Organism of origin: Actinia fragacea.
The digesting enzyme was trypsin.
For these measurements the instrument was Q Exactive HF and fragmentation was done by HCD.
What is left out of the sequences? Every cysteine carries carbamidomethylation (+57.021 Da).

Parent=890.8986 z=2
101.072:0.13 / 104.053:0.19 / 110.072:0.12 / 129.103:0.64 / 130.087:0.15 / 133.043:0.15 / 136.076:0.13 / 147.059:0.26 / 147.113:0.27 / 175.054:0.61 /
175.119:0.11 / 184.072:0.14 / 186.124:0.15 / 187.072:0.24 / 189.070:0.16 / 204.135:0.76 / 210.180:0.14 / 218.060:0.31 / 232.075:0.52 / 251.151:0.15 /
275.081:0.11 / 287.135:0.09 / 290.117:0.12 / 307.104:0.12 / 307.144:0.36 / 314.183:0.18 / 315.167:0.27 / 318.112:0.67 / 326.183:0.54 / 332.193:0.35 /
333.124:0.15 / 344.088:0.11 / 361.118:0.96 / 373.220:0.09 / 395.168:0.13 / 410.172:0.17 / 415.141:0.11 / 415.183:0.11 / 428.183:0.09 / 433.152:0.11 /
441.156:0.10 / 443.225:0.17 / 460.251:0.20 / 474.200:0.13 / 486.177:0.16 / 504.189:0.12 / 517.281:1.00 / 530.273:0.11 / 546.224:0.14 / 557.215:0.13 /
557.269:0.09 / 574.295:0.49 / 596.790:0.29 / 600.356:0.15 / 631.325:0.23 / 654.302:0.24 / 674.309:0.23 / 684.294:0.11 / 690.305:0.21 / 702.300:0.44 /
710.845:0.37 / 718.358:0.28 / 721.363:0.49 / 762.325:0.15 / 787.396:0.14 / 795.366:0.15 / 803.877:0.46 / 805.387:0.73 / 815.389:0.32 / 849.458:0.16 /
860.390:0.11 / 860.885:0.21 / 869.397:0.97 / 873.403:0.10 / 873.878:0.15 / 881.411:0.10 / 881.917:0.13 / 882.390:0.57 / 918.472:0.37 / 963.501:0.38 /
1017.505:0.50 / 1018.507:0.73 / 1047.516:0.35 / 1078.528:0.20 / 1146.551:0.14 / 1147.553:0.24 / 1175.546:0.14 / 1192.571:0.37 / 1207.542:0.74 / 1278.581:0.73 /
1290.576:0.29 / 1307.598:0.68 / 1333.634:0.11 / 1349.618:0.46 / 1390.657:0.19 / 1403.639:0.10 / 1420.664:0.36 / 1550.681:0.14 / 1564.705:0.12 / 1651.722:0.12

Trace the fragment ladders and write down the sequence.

The precursor at m/z 890.8986 with charge 2+ has a neutral mass of 1779.783 Da.

The y-ion series, read from the C-terminus, with a start of 19.018 (water plus a proton):
y1 147.113: +128.095 = K
y2 204.135: +57.022 = G
y3 332.193: +128.058 = Q
y4 460.251: +128.058 = Q
y5 574.295: +114.044 = N
y6 721.363: +147.068 = F
y7 849.458: +128.095 = K
y8 963.501: +114.043 = N
y9 1078.528: +115.027 = D
y10 1192.571: +114.043 = N
y11 1307.598: +115.027 = D
The last y ion falls 473.19 short of MH+, which corresponds to a gap, left open

b ions, from the N-terminus, starting at a proton (1.007):
b 175.054: +174.047 = a gap consistent with S + S
b 232.075: +57.021 = G
b 361.118: +129.043 = E
b 474.200: +113.082 = L/I

Putting the steps together: [gap 174.047]GELDNDNKFNQQGK. This is not a full sequence. L stands for leucine or isoleucine, which have the same mass.

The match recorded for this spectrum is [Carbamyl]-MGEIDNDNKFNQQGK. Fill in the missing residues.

174.047 Da is [Carbamyl]-M, whose residues add up to 174.046.
Whole peptide: calculated 1779.785 Da, measured 1779.783.

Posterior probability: 90%
Fragment annotation:
immonium Q 101.072
immonium M 104.053
y1-H2O 129.103
y1-NH3 130.087
a1 147.059
y1 147.113
b1 175.054
y2-H2O 186.124
y2 204.135
b2 232.075
y3-H2O 314.183
y3-NH3 315.167
y3 332.193
a3 333.124
b3 361.118
int GEID 415.183
y4-NH3 443.225
y4 460.251
b4 474.200
y5-NH3 557.269
y5 574.295
y10 2+ 596.790
y11 2+ 654.302
y12 2+ 710.845
y6 721.363
y14-NH3 2+ 795.366
y14 2+ 803.877
y7 849.458
p-NH3 2+ 882.390
y8 963.501
y9 1078.528
y10-NH3 1175.546
y10 1192.571
y11-NH3 1290.576
y11 1307.598